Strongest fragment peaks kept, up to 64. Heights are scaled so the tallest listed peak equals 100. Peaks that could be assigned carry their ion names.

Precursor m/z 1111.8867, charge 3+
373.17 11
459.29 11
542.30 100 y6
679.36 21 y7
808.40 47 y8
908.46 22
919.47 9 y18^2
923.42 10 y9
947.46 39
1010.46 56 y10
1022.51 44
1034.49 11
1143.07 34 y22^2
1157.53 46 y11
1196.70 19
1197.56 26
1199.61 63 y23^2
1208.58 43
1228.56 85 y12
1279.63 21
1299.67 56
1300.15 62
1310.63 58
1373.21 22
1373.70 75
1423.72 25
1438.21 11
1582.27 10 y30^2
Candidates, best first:
#1 AVEGTEYSVLNDAFKGPTLIAFSN[+0.9840]EHPGAAAR (confidence 90%)
Modifications: deamidation on N24; Elemental formula: C148H225N39O49; Theoretical neutral mass: 3332.6313 Da; Cleavages seen: 11 of 31; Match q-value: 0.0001; Protein: Large ribosomal subunit protein uL10 (rplJ, A0A1X0ZLL6); Taxon: Pseudomonas putida; Neutral mass: 3332.638 Da

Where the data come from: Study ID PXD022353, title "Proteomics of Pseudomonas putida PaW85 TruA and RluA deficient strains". Taxon: Pseudomonas putida KT2440. Experimental condition: strain: PaW85 (KT2440 isogenic); material: whole cells; genotype: truA deletion; medium: M9 glucose + casamino acids; time: mid-log phase. Protease: trypsin. MS used: LTQ Orbitrap XL.